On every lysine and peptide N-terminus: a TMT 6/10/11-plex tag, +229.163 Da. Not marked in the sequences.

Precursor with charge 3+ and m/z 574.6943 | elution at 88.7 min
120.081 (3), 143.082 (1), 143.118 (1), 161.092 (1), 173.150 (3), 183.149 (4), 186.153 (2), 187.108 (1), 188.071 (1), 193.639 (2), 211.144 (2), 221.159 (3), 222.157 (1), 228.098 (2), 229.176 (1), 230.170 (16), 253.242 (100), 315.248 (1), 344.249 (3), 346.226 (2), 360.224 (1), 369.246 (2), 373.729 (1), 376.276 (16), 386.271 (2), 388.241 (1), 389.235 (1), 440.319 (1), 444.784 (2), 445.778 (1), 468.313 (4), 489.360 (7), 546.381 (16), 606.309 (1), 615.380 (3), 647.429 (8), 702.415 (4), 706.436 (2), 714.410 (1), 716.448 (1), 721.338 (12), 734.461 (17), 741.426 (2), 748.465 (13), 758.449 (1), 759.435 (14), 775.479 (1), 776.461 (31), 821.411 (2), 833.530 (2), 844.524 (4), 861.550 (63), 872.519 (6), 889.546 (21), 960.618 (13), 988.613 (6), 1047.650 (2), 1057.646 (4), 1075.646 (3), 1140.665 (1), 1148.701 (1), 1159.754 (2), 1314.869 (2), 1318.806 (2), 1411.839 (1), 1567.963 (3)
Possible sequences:
- RVFSGLVSTGLK | 99%
Calculated monoisotopic mass: 1721.0605 Da
Matched intensity: 61%
Cleavages seen: 9 of 11
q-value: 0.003
Protein's organism: Homo sapiens
Measured neutral mass: 1721.061 Da
Specificity: one end was not made by the enzyme
Order not shown by the fragments: V2-S4
Ion assignments:
a6: 861.550
b5: 776.461
b6: 889.546
y5: 734.461
y3: 546.381
cleaved tag: 230.170
y1: 376.276
b5-NH3: 759.435
a5: 748.465
a7: 960.618
y4: 647.429
y2: 489.360
b7: 988.613
b6-NH3: 872.519
b2-NH3: 468.313
b4-NH3: 702.415
b3-NH3: 615.380
imm. F: 120.081
b8: 1075.646
y6: 833.530
a8: 1047.650
b1: 386.271
b1(2+): 193.639
b4(2+): 360.224
y5-H2O: 716.448
b5-H2O: 758.449

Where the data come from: Organism: Homo sapiens. Recorded for this sample: material: colon tissue (tumor and matched normal adjacent tissue); clinical group: colorectal cancer patient; extract: MHC class I immunoprecipitation (W6/32); tmt channels: normal adjacent tissue (126) and tumor (127N). Digested with trypsin. Mass spectrometer: Orbitrap Exploris 480.